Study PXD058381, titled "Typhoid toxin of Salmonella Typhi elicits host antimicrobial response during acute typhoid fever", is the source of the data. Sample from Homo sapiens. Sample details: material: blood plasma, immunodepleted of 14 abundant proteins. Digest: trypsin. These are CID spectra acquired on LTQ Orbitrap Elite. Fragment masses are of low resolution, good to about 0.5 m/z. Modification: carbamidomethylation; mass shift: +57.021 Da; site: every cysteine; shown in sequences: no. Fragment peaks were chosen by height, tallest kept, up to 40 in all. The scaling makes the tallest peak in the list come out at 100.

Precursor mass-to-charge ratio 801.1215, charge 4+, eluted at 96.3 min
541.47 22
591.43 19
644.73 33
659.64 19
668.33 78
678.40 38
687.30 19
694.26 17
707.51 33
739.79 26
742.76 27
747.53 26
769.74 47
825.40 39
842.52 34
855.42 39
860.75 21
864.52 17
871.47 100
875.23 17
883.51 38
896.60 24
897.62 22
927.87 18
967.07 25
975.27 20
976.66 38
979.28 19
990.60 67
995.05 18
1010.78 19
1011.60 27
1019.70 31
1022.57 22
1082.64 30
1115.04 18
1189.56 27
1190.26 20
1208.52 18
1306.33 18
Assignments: 591.43 y4, 678.40 y5, 825.40 y6, 896.60 y7, 1082.64 y9, 747.53 y14++, 742.76 b12++, 883.51 b15++, 707.51 b19+++, 769.74 b21+++, 842.52 b23+++, 1306.33 b24++, 871.47 b24+++
Best match: D(-h2o)GWHSWPIAHQWPQGPSAVDAAFSWEEK (0.20); else DGWHS(-h2o)WPIAHQWPQGPSAVDAAFSWEEK (0.10); else another sequence or form (0.70)
Too few site-determining ions to place the modification firmly.
Measured neutral mass: 3200.457 Da